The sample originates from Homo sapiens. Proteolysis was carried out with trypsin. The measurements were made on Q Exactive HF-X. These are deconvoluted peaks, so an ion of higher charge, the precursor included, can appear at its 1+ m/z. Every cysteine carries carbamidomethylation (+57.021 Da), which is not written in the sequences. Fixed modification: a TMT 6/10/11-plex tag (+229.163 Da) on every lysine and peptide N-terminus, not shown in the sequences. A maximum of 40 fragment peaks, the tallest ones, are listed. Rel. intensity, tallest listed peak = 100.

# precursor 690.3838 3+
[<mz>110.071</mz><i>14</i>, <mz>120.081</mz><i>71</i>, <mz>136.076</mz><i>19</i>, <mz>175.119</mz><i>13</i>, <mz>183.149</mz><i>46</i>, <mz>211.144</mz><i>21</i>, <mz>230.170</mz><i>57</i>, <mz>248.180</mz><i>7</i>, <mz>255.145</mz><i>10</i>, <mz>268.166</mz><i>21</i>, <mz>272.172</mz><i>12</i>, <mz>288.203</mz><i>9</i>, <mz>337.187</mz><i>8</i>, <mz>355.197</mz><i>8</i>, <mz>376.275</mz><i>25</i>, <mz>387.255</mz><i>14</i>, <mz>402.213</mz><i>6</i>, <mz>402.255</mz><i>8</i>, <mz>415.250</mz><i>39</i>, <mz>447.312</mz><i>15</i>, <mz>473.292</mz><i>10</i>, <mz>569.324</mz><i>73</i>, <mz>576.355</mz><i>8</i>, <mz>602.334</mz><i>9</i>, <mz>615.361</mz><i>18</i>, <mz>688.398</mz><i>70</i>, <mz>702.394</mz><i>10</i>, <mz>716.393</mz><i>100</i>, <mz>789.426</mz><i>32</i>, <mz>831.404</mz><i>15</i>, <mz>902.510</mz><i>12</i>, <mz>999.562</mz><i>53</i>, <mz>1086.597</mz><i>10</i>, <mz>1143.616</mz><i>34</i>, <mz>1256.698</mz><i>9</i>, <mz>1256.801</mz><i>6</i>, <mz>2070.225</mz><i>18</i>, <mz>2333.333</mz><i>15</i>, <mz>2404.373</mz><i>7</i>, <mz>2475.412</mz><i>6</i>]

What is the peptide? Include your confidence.
- GGAPGFPLGSPLSSPVFPR (0.99)

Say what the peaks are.
imm. F (120.08), y_1 (175.12), internal PL-CO (183.15), internal PL (211.14), intact tag (230.17), y_2-NH3 (255.15), internal PLG (268.17), y_2 (272.17), internal PLGS (355.20), a_3 (387.26), y_3-NH3 (402.21), b_3 (415.25), b_5 (569.32), y_5 (615.36), a_6 (688.40), y_6 (702.39), b_6 (716.39), y_7 (789.43), y_8 (902.51), y_9 (999.56), y_10 (1086.60), y_11 (1143.62), y_12 (1256.70)

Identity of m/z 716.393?
Identity of m/z 716.393: b_6 - the first 6 residues (GGAPGF), charge 1+.